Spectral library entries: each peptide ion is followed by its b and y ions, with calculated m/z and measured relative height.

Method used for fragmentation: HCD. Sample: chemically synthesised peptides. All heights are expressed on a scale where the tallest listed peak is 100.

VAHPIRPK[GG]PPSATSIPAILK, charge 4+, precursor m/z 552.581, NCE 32
147.1128 / 9 [y1]
171.1128 / 3 [b2]
260.1969 / 11 [y2]
271.1891 / 27 [y5²⁺]
308.1717 / 34 [b3]
370.8892 / 2 [b9³⁺]
373.2809 / 5 [y3]
403.2401 / 1 [b10³⁺]
444.3181 / 7 [y4]
455.9298 / 3 [b12³⁺]
507.3038 / 3 [b8²⁺]
541.3708 / 100 [y5]
555.8302 / 3 [b9²⁺]
647.8726 / 9 [b11²⁺]
654.4549 / 9 [y6]
683.3911 / 18 [b12²⁺]
733.9150 / 6 [b13²⁺]
741.4869 / 17 [y7]
777.4310 / 18 [b14²⁺]
833.9730 / 2 [b15²⁺]
842.5346 / 7 [y8]
1013.6003 / 5 [b8]

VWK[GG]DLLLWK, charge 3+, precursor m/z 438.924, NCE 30
147.1128 / 49 [y1]
223.6417 / 5 [y3²⁺]
264.6501 / 2 [b3²⁺]
280.1837 / 5 [y4²⁺]
286.1550 / 26 [b2]
322.1635 / 5 [b4²⁺]
333.1921 / 100 [y2]
446.2762 / 95 [y3]
515.3082 / 13 [y7²⁺]
528.2929 / 3 [b3]
559.3602 / 55 [y4]
608.3478 / 23 [y8²⁺]
643.3198 / 7 [b4]
672.4443 / 19 [y5]
756.4039 / 16 [b5]
787.4713 / 37 [y6]
869.4880 / 6 [b6]
1029.6091 / 2 [y7]

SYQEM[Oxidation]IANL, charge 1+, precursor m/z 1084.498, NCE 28
251.1026 / 11 [b2]
379.1612 / 22 [b3]
508.2038 / 44 [b4]
577.3014 / 9 [y5]
655.2392 / 100 [b5]
768.3232 / 51 [b6]
839.3604 / 34 [b7]
953.4033 / 8 [b8]

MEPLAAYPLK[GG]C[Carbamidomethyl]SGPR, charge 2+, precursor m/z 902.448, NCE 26
261.0904 / 8 [b2]
329.1932 / 3 [y3]
358.1431 / 7 [b3]
471.2272 / 4 [b4]
514.7689 / 5 [y8²⁺]
542.2643 / 12 [b5]
576.2559 / 6 [y5]
596.3006 / 5 [y9²⁺]
613.3014 / 22 [b6]
667.3377 / 7 [y11²⁺]
772.4061 / 99 [y13²⁺]
776.3647 / 22 [b7]
836.9274 / 3 [y14²⁺]
1028.5305 / 100 [y8]
1191.5939 / 42 [y9]
1262.6310 / 37 [y10]
1333.6681 / 17 [y11]
1446.7522 / 4 [y12]
1543.8049 / 6 [y13]

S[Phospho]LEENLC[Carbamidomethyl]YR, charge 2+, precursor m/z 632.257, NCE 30
175.1190 / 16 [y1]
281.0897 / 8 [b2]
338.1823 / 17 [y2]
410.1323 / 9 [b3]
492.2162 / 3 [y7²⁺]
498.2129 / 43 [y3]
611.2970 / 29 [y4]
725.3399 / 53 [y5]
854.3825 / 100 [y6]
983.4251 / 49 [y7]
1096.5092 / 5 [y8]

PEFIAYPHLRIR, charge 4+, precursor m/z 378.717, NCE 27
175.1190 / 5 [y1]
227.1026 / 11 [b2]
264.5048 / 6 [y6³⁺]
279.1977 / 2 [y4²⁺]
347.7272 / 17 [y5²⁺]
374.1711 / 18 [b3]
396.2536 / 100 [y6²⁺]
444.3041 / 1 [y3]
477.7852 / 15 [y7²⁺]
487.2551 / 8 [b4]
513.3038 / 18 [y8²⁺]
557.3882 / 4 [y4]
558.2922 / 8 [b5]
569.8458 / 4 [y9²⁺]
694.4471 / 1 [y5]

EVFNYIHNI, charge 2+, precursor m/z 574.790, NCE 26
132.1019 / 13 [y1]
229.1183 / 52 [b2]
246.1448 / 7 [y2]
376.1867 / 8 [b3]
383.2037 / 52 [y3]
452.2216 / 22 [b7²⁺]
460.7349 / 17 [y7²⁺]
496.2878 / 33 [y4]
659.3511 / 38 [y5]
773.3940 / 43 [y6]
903.4359 / 14 [b7]
920.4625 / 100 [y7]

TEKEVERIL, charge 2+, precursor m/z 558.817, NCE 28
231.0975 / 19 [b2]
359.1925 / 6 [b3]
401.2871 / 8 [y3]
436.7273 / 12 [b7²⁺]
443.7715 / 100 [y7²⁺]
488.2351 / 15 [b4]
493.2693 / 17 [b8²⁺]
508.2928 / 12 [y8²⁺]
530.3297 / 19 [y4]
587.3035 / 6 [b5]
629.3981 / 44 [y5]
716.3461 / 2 [b6]
758.4407 / 77 [y6]
886.5356 / 44 [y7]

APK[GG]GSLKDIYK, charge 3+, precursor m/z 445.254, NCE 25
147.1128 / 16 [y1]
169.0972 / 6 [b2]
310.1761 / 9 [y2]
333.6947 / 4 [y5²⁺]
390.2367 / 1 [y6²⁺]
411.2350 / 7 [b3]
423.2602 / 12 [y3]
433.7527 / 1 [y7²⁺]
456.2509 / 10 [b8²⁺]
462.2635 / 10 [y8²⁺]
512.7929 / 7 [b9²⁺]
538.2871 / 22 [y4]
555.2885 / 4 [b5]
583.3324 / 41 [y9²⁺]
594.3246 / 10 [b10²⁺]
631.8588 / 100 [y10²⁺]
666.3821 / 9 [y5]
668.3726 / 10 [b6]
911.4945 / 3 [b8]
923.5197 / 6 [y8]
1024.5786 / 3 [b9]

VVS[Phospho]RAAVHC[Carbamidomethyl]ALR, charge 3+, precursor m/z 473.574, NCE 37
175.1190 / 30 [y1]
199.1441 / 2 [b2]
288.2030 / 7 [y2]
328.6685 / 30 [y5²⁺]
359.2401 / 24 [y3]
449.2398 / 2 [y8²⁺]
519.2708 / 100 [y4]
527.2903 / 2 [y9²⁺]
656.3297 / 29 [y5]
664.3178 / 1 [b6]
755.3981 / 5 [y6]
826.4352 / 2 [y7]
897.4724 / 3 [y8]

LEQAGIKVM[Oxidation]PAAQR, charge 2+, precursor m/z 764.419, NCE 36
175.1190 / 42 [y1]
243.1339 / 47 [b2]
303.1775 / 8 [y2]
371.1925 / 62 [b3]
374.2146 / 6 [y3]
442.2296 / 8 [b4]
445.2518 / 6 [y4]
458.7553 / 8 [y8²⁺]
499.2511 / 39 [b5]
542.3045 / 100 [y5]
579.3266 / 19 [y11²⁺]
612.3351 / 22 [b6]
643.3559 / 8 [y12²⁺]
689.3399 / 34 [y6]
788.4083 / 42 [y7]
839.4985 / 11 [b8]
916.5033 / 38 [y8]
1086.6088 / 27 [y10]
1157.6460 / 20 [y11]

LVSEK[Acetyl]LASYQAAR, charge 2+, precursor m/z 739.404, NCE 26
175.1190 / 6 [y1]
213.1598 / 23 [b2]
246.1561 / 8 [y2]
300.1918 / 6 [b3]
317.1932 / 10 [y3]
429.2344 / 3 [b4]
445.2518 / 12 [y4]
525.2905 / 14 [y9²⁺]
589.8118 / 6 [y10²⁺]
599.3399 / 15 [b5]
608.3151 / 21 [y5]
633.3279 / 22 [y11²⁺]
682.8621 / 4 [y12²⁺]
695.3471 / 57 [y6]
712.4240 / 9 [b6]
766.3842 / 100 [y7]
783.4611 / 5 [b7]
870.4931 / 2 [b8]
879.4683 / 74 [y8]
1049.5739 / 30 [y9]
1178.6165 / 12 [y10]
1265.6484 / 60 [y11]

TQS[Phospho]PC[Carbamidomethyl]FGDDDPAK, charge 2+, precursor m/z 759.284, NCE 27
147.1128 / 18 [y1]
218.1499 / 11 [y2]
230.1135 / 51 [b2]
315.2027 / 59 [y3]
397.1119 / 34 [b3]
430.2296 / 12 [y4]
545.2566 / 16 [y5]
561.2321 / 35 [y10²⁺]
660.2835 / 11 [y6]
708.7605 / 8 [y12²⁺]
717.3050 / 52 [y7]
864.3734 / 32 [y8]
1024.4041 / 10 [y9]
1121.4568 / 100 [y10]
1203.3660 / 7 [b10]
1288.4552 / 23 [y11]

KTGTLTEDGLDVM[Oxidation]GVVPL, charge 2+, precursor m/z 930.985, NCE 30
229.1547 / 100 [y2]
328.2231 / 11 [y3]
501.3031 / 2 [b5]
566.2800 / 4 [b11²⁺]
602.3508 / 2 [b6]
615.8143 / 3 [b12²⁺]
689.3320 / 6 [b13²⁺]
717.8427 / 9 [b14²⁺]
731.3934 / 3 [b7]
767.3769 / 4 [b15²⁺]
846.4203 / 5 [b8]
903.4418 / 1 [b9]
1016.5259 / 4 [b10]
1131.5529 / 8 [b11]
1230.6212 / 7 [b12]
1377.6566 / 1 [b13]
1434.6781 / 2 [b14]
1533.7465 / 3 [b15]
1632.8149 / 3 [b16]